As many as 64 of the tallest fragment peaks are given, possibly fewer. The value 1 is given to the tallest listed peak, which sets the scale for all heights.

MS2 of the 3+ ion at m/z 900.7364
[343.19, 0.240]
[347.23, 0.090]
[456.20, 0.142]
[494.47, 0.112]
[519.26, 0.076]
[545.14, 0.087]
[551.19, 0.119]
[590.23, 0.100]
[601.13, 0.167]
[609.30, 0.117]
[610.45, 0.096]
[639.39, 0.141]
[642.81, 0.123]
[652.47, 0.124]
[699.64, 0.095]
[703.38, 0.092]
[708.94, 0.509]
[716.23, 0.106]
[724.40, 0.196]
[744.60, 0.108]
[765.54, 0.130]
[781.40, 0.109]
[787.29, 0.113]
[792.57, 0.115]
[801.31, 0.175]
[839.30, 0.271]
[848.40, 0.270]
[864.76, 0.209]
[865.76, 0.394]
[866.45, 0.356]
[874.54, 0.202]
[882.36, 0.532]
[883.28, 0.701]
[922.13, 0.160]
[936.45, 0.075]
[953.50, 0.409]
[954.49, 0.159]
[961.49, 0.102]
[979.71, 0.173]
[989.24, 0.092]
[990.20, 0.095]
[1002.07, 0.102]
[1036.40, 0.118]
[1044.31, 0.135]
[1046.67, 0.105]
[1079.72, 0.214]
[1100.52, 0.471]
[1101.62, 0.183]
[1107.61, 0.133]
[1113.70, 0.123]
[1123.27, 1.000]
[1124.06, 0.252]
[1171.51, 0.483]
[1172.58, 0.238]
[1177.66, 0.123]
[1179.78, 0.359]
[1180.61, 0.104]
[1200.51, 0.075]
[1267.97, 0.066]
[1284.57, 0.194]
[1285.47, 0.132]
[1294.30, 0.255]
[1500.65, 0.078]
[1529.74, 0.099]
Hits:
1. IN[+0.9840]NISAEDRADTDLAM[+15.9949]NDDDFLSK [toss-up, 50%]
2. INN[+0.9840]ISAEDRADTDLAM[+15.9949]NDDDFLSK [toss-up, 50%]
Protein match: Transcription regulatory protein SNF2 (SNF2, P22082) | Residues: 1418-1441 | Taxon: Saccharomyces cerevisiae
Annotated peaks for the leading candidate: b3 343.19 | y3 347.23 | b4 456.20 | y5 609.30 | b13(2+) 708.94 | y6 724.40 | b14(2+) 765.54 | b15(2+) 801.31 | y7 839.30 | b16(2+) 874.54 | y16(2+) 922.13 | y8-NH3 936.45 | y8 953.50 | y8+i 954.49 | y17(2+) 979.71 | b18(2+) 989.24 | y18(2+) 1044.31 | b19(2+) 1046.67 | y19(2+) 1079.72 | y9 1100.52 | y9+i 1101.62 | y20(2+) 1123.27 | y10 1171.51 | b21(2+) 1177.66 | y21(2+) 1179.78 | b11 1200.51 | y11 1284.57 | y11+i 1285.47 | y23(2+) 1294.30 | y13 1500.65 | b14 1529.74

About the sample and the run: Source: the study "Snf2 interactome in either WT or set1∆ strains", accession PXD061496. Organism of origin: Saccharomyces cerevisiae. The study asks whether the histone H3K4 methyltransferase complex SET1C/COMPASS interacts with and methylates the SWI/SNF remodeler subunit Snf2 in vivo. GFP-tagged Snf2 was affinity-purified with GFP nanobodies from wild-type and set1 deletion yeast strains (three biological replicates each, plus untagged controls), and co-purifying proteins and modifications were identified by LC-MS/MS. Conditions of this sample: material: Snf2-GFP affinity purification; extract: GFP nanobody pull-down, in-gel trypsin digest. enzyme=trypsin. Mass spectrometer used: Orbitrap Fusion. Fragments were measured at unit resolution, so match them within 0.5 m/z.